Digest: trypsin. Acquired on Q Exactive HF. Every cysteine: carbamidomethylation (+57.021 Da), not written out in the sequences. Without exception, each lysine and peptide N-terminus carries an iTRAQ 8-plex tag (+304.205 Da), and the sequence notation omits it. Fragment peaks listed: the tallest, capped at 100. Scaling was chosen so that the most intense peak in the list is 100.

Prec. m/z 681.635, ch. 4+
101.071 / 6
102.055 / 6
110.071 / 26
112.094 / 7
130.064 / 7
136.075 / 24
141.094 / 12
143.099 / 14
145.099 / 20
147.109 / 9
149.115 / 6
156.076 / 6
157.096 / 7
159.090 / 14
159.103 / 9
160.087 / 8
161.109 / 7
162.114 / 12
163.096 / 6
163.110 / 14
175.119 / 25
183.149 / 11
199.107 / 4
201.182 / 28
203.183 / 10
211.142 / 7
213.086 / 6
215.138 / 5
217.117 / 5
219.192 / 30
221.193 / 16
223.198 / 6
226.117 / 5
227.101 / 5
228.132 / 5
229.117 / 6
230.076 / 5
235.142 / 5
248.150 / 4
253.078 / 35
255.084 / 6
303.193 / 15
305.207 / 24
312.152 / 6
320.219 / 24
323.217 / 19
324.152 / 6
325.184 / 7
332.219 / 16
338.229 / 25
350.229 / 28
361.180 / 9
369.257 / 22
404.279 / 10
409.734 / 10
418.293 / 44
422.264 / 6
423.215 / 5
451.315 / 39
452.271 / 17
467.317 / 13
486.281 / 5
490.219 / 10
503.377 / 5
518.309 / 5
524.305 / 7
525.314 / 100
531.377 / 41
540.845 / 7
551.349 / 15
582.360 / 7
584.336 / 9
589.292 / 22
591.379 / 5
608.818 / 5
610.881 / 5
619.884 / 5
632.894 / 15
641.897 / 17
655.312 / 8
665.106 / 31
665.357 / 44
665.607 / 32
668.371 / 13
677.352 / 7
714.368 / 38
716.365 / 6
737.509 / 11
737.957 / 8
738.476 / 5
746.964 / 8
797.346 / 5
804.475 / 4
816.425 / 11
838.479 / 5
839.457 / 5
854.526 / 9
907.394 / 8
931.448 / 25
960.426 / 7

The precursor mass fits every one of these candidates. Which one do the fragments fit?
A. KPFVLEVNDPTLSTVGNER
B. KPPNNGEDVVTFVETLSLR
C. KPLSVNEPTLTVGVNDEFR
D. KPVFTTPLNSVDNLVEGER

D - KPVFTTPLNSVDNLVEGER. Ion types: b and y; matched: 4 for A, 3 for B, 4 for C and 13 for D.

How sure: 0.99
Fragment assignments:
175.12  y1
361.18  y3
490.22  y4
589.29  y5
816.43  y7
931.45  y8
737.51  b1
369.26  b1 2+
467.32  b3 2+
540.85  b4 2+
591.38  b5 2+
641.90  b6 2+
746.96  b8 2+
582.36  b5-H2O 2+
632.89  b6-H2O 2+
737.96  b8-H2O 2+
102.06  immonium E